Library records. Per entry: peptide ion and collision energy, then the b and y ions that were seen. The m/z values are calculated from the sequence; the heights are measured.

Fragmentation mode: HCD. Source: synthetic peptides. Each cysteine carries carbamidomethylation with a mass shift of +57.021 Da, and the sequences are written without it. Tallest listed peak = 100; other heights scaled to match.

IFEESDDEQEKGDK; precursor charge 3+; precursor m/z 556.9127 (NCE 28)
147.11/6 [y_1]
261.16/27 [b_2]
262.14/1 [y_2]
319.16/7 [y_3]
352.68/1 [y_6++]
390.20/4 [b_3]
417.20/2 [y_7++]
447.26/5 [y_4]
474.72/6 [y_8++]
532.23/3 [y_9++]
575.75/22 [y_10++]
640.27/28 [y_11++]
704.36/3 [y_6]
704.79/100 [y_12++]
778.32/77 [y_13++]
833.40/3 [y_7]
948.43/4 [y_8]
1063.45/3 [y_9]
1150.49/7 [y_10]
1279.53/3 [y_11]

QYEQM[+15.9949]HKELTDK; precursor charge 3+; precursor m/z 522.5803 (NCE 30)
147.11/100 [y_1]
262.14/21 [y_2]
435.74/10 [y_7++]
509.26/48 [y_8++]
573.28/34 [y_9++]
605.31/30 [y_5]
637.81/82 [y_10++]
719.34/46 [y_11++]

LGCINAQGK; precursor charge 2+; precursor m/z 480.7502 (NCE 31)
147.11/29 [y_1]
171.11/37 [b_2]
204.13/31 [y_2]
331.14/52 [b_3]
332.19/13 [y_3]
395.70/31 [y_7++]
403.23/24 [y_4]
517.27/87 [y_5]
630.36/60 [y_6]
790.39/47 [y_7]
847.41/100 [y_8]

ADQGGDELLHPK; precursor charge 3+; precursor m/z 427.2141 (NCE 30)
147.11/9 [y_1]
187.07/31 [b_2]
191.12/1 [y_3++]
244.17/100 [y_2]
304.20/3 [y_5++]
315.13/2 [b_3]
368.72/1 [y_6++]
381.22/32 [y_3]
454.75/6 [y_8++]
483.26/11 [y_9++]
494.31/36 [y_4]
604.80/1 [y_11++]
607.39/26 [y_5]
736.44/15 [y_6]
851.46/7 [y_7]
908.48/8 [y_8]
965.51/15 [y_9]

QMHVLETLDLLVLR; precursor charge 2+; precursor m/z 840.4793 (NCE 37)
175.12/49 [y_1]
260.11/5 [b_2]
288.20/8 [y_2]
387.27/8 [y_3]
397.17/58 [b_3]
496.23/5 [b_4]
609.32/5 [b_5]
613.44/70 [y_5]
728.47/6 [y_6]
841.55/19 [y_7]
942.60/28 [y_8]
1071.64/45 [y_9]
1184.72/100 [y_10]
1283.79/42 [y_11]
1420.85/16 [y_12]

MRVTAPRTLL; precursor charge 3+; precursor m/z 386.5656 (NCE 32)
132.10/40 [y_1]
244.64/4 [b_4++]
245.19/1 [y_2]
280.15/1 [b_5++]
288.15/22 [b_2]
300.20/4 [y_5++]
386.24/7 [y_7++]
387.22/8 [b_3]
406.73/49 [b_7++]
457.26/34 [b_8++]
488.26/34 [b_4]
502.33/9 [y_4]
513.80/9 [b_9++]
559.30/20 [b_5]
599.39/100 [y_5]
670.42/7 [y_6]
913.50/3 [b_8]

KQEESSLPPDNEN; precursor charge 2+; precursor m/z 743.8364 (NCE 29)
133.06/2 [y_1]
257.16/1 [b_2]
262.10/1 [y_2]
376.15/2 [y_3]
386.20/2 [b_3]
401.70/1 [b_7++]
450.23/1 [b_8++]
491.17/1 [y_4]
515.25/2 [b_4]
588.23/9 [y_5]
602.28/2 [b_5]
613.29/1 [b_11++]
677.81/4 [b_12++]
685.28/100 [y_6]
689.31/3 [b_6]
798.36/2 [y_7]
802.39/57 [b_7]
899.45/6 [b_8]
972.43/1 [y_9]
996.50/1 [b_9]
1111.53/2 [b_10]
1225.57/1 [b_11]
1354.61/1 [b_12]

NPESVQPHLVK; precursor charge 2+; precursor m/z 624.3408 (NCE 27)
147.11/14 [y_1]
212.10/29 [b_2]
246.18/15 [y_2]
341.15/24 [b_3]
359.27/10 [y_3]
410.76/1 [y_7++]
428.18/12 [b_4]
445.21/3 [b_8++]
454.27/2 [y_8++]
496.32/7 [y_4]
501.75/6 [b_9++]
518.79/8 [y_9++]
527.25/5 [b_5]
551.29/6 [b_10++]
567.32/100 [y_10++]
593.38/77 [y_5]
655.30/15 [b_6]
721.44/22 [y_6]
820.50/24 [y_7]
889.42/4 [b_8]
907.54/65 [y_8]
1002.50/8 [b_9]
1036.58/22 [y_9]
1101.57/8 [b_10]
1133.63/1 [y_10]

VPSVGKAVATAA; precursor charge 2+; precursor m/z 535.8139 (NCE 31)
161.09/33 [y_2]
197.13/25 [b_2]
262.14/12 [y_3]
284.16/16 [b_3]
320.19/1 [b_7++]
333.18/3 [y_4]
383.23/8 [b_4]
405.25/5 [b_9++]
432.25/1 [y_5]
440.25/2 [b_5]
455.77/7 [b_10++]
486.28/100 [y_11++]
491.29/5 [b_11++]
568.35/3 [b_6]
631.38/3 [y_7]
639.38/17 [b_7]
688.40/26 [y_8]
738.45/10 [b_8]
787.47/17 [y_9]
809.49/16 [b_9]
874.50/46 [y_10]
910.54/14 [b_10]
971.55/16 [y_11]
981.57/1 [b_11]